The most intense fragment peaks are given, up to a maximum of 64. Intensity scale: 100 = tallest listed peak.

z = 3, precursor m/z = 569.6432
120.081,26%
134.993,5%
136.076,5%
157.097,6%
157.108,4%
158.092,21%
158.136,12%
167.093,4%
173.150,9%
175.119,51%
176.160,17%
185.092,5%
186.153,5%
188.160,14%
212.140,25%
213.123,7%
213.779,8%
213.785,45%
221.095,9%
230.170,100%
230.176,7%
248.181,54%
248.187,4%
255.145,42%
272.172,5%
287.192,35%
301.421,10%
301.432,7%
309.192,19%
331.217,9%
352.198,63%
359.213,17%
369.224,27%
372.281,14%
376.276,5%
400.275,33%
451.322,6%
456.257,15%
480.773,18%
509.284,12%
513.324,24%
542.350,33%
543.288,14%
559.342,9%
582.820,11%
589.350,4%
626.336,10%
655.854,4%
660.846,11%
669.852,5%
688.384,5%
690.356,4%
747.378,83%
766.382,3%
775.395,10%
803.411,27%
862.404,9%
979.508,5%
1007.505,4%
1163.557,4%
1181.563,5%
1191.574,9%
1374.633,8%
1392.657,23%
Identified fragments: 175.119 is y1, 272.172 is y2, 369.224 is y3, 456.257 is y4, 543.288 is y5, 690.356 is y6, 747.378 is y7, 862.404 is y8, 359.213 is b1, 480.773 is b4^2, 509.284 is b5^2, 582.820 is b6^2, 626.336 is b7^2, 669.852 is b8^2, 157.108 is y1-H2O, 158.092 is y1-NH3, 255.145 is y2-NH3, 352.198 is y3-NH3, 660.846 is b8-H2O^2, 331.217 is a1, 157.097 is internal SP-CO, 185.092 is internal SP, 120.081 is imm(F), 230.170 is cleaved tag
Top hit: [TMT6plex]-EK[TMT6plex]EN[Deamidated]GFSSPPR
Assignment confidence: 0.99
Runners-up: -
PTMs: a TMT 6/10/11-plex tag on the N-terminus, a TMT 6/10/11-plex tag on K2 and deamidation on N4 | Molecular formula: C69[13C]8H121N17[15N]2O24 | Intensity explained: 51% | Bond coverage: 9 of 10 | Source protein: DNA topoisomerase 1 (Top1, Q04750) | Organism: Mus musculus | Precursor neutral mass: 1705.908 Da

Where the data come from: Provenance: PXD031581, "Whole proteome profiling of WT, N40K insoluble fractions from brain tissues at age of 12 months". The sample was obtained from Mus musculus. The sample: run type: fraction series; material: hippocampus; time: 12 months of age; extract: RIPA-insoluble fraction (8 M urea, 2% SDS); tmt mix: wild type and N40K transgenic; fraction: 32. The proteins had been digested by trypsin. Fragmentation: HCD; instrument: Q Exactive HF.